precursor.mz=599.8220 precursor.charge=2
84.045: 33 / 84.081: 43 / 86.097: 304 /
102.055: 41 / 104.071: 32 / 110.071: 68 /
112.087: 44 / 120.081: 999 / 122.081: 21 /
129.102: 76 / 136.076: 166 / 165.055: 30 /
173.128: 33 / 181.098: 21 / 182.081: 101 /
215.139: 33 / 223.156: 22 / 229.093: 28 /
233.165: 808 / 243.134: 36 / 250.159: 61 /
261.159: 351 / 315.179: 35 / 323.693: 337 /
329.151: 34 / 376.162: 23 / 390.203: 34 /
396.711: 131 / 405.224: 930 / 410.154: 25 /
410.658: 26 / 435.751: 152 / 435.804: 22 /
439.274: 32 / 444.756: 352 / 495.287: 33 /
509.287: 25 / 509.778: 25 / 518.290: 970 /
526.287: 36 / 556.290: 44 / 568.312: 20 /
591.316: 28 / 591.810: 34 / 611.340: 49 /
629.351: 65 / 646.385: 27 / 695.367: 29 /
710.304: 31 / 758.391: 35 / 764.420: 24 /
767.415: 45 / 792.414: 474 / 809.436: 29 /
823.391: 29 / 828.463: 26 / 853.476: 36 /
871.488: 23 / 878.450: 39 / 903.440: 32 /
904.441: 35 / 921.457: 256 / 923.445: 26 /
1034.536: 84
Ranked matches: {"FLEPRARFY": "98%"}
Modifications: none
Chemical formula: C58H83N15O13
Calculated monoisotopic mass: 1197.6295 Da
Mass error: -0.0 ppm
Matched intensity: 65%
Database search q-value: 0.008
Order not shown by the fragments: P4-R5, A6-R7
Ions assigned: 182.081 (y1), 329.151 (y2), 556.290 (y4), 809.436 (y6), 405.224 (y6 2+), 526.287 (y8 2+), 261.159 (b2), 390.203 (b3), 435.751 (b7 2+), 509.287 (b8 2+), 695.367 (y5-NH3), 792.414 (y6-NH3), 396.711 (y6-NH3 2+), 921.457 (y7-NH3), 1034.536 (y8-NH3), 853.476 (b7-NH3), 233.165 (a2), 591.316 (precursor-NH3 2+), 215.139 (internal LE-CO), 243.134 (internal LE), 84.045 (immonium E-H2O), 86.097 (immonium L/I), 102.055 (immonium E), 112.087 (immonium R-NH3), 120.081 (immonium F), 136.076 (immonium Y)

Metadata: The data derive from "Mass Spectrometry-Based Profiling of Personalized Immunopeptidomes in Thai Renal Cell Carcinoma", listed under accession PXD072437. The biological source of the sample is Homo sapiens. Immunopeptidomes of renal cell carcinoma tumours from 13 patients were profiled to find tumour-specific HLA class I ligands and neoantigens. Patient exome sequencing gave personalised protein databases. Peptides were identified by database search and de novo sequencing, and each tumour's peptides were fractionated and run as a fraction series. Conditions of this sample: material: kidney tumour tissue; clinical group: renal cell carcinoma; extract: HLA class I immunopeptides (W6/32 immunoprecipitation); fraction: 3. No digest: the peptides were measured without adding a protease. The measurements were made on Q Exactive HF.